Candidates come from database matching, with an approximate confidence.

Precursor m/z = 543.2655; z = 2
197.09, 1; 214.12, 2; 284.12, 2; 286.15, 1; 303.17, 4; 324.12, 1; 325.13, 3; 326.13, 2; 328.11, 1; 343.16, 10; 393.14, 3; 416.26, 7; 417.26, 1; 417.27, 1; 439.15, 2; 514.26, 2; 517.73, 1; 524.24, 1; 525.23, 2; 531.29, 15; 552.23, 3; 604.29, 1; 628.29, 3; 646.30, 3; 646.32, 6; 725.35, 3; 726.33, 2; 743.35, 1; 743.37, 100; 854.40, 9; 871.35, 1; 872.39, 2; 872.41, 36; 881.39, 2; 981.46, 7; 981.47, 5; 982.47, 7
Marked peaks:
y2: 303.17
y3: 416.26
y4: 531.29
y5: 646.32
y6: 743.37
y7: 872.41
b2: 214.12
b3: 343.16
y2-NH3: 286.15
y4-NH3: 514.26
y7-H2O: 854.40
b2-NH3: 197.09
Rank 1: NVEPDDLQR
ID confidence: secure, 99%
Error: +1.4 ppm; Intensity explained: 76%; Taxon: Caulobacter vibrioides

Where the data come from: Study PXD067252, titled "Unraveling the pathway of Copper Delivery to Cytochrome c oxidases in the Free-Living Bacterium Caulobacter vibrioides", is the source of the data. The sample under study is from Caulobacter vibrioides NA1000. Sample conditions: strain: NA1000; material: whole cells. Proteins were subjected to digestion with trypsin. Mass spectrometer: timsTOF Pro.